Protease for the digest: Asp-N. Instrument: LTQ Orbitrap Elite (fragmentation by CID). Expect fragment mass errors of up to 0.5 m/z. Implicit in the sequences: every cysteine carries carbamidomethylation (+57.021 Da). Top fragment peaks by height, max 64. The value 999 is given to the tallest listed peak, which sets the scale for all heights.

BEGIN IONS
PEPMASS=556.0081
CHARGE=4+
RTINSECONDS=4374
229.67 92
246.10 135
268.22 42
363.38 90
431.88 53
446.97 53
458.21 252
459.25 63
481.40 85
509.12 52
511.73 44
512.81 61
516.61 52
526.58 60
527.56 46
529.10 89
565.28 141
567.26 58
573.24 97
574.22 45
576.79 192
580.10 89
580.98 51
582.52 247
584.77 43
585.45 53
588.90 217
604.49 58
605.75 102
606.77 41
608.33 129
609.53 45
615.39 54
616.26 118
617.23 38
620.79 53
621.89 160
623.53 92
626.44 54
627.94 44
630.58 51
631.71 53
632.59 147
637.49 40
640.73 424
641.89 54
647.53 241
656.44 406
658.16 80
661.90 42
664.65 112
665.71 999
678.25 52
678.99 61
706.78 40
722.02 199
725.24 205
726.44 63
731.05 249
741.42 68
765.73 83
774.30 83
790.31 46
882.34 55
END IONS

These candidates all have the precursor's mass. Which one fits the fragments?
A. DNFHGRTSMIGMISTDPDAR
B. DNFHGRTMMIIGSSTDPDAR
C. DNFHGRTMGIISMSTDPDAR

Final answer: C, DNFHGRTMGIISMSTDPDAR. Ion matches (b and y): 14 for A, 13 for B and 18 for C.

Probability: 99%
Ion assignments:
665.71  b12++
656.44  b12-H2O++
458.21  y4
731.05  b13++
588.90  b16+++
722.02  b13-H2O++
621.89  b11++
565.28  b10++
246.10  y2
573.24  y5
229.67  y4++
774.30  b14++
459.25  y4 isotope
882.34  b16++
574.22  y5 isotope